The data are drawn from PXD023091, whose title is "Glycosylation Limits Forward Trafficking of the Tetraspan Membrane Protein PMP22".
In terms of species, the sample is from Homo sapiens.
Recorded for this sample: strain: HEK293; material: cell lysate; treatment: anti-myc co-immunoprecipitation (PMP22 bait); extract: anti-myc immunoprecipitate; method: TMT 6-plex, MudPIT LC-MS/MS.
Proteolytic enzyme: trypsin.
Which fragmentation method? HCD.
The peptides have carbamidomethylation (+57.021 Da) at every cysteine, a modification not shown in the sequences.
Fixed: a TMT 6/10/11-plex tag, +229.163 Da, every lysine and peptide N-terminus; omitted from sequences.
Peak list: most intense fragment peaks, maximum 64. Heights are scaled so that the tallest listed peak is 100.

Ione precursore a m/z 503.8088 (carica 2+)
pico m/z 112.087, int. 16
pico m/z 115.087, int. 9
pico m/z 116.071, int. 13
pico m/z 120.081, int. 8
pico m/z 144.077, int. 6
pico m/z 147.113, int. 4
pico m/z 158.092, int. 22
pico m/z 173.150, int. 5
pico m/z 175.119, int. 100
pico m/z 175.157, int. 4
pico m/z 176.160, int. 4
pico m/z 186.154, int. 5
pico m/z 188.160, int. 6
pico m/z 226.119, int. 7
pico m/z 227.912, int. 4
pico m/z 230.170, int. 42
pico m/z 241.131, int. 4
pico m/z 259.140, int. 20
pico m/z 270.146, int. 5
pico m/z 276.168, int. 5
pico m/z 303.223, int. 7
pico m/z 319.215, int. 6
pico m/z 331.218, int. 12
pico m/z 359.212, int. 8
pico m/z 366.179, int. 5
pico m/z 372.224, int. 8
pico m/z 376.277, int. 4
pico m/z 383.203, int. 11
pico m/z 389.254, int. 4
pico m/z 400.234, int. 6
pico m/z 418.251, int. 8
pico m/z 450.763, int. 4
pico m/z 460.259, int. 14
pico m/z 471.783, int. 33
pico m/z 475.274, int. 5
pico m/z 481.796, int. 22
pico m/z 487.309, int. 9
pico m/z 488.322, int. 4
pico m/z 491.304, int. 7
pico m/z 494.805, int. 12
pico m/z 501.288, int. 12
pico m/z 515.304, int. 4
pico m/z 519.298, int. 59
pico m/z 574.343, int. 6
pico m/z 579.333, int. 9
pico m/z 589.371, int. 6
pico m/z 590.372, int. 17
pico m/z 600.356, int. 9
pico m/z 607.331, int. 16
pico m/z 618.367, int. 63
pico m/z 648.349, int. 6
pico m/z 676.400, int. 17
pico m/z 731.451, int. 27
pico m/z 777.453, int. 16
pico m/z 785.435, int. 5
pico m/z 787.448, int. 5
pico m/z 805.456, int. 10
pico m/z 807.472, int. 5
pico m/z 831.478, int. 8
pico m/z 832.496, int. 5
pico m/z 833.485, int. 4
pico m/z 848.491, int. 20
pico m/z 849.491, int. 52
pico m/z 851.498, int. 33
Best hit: TSTVLTR (99%)
Chemical formula: C40[13C]4H80N11[15N]O14; Bond coverage: 6 of 6; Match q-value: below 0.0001; From protein: PDZ and LIM domain protein 7 (PDLIM7, Q9NR12); Species: Homo sapiens; Measured neutral mass: 1005.603 Da
Assignments: y1 at 175.119, y2 at 276.168, y3 at 389.254, y4 at 488.322, y5 at 589.371, y6 at 676.400, b1 at 331.218, b2 at 418.251, b3 at 519.298, b4 at 618.367, b5 at 731.451, b6 at 832.496, y1-NH3 at 158.092, y2-NH3 at 259.140, y3-NH3 at 372.224, b3-H2O at 501.288, b4-H2O at 600.356, a1 at 303.223, a3 at 491.304, a4 at 590.372, parent-H2O²⁺ at 494.805, R-NH3 immonium at 112.087, whole tag at 230.170